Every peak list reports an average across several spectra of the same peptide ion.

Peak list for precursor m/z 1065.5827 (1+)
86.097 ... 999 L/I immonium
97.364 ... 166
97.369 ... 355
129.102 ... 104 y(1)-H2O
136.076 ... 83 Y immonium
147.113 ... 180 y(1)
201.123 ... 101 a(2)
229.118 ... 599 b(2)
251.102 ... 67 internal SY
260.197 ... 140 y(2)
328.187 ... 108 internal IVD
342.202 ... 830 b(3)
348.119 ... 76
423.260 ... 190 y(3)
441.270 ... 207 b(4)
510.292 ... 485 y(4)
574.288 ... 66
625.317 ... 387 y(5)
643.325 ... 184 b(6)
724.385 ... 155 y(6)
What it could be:
* DLIVDSYIK (confident)
Mods: none; Formula: C49H80N10O16; Explained intensity: 88%; Backbone bonds with an ion: 7 of 8; From protein: Modulator of FtsH protease HflC (hflC, P0ABC3); Location: 86-94; Stretches of unproven order: D1-L2

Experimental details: Sample from Escherichia coli. Fragmentation by HCD.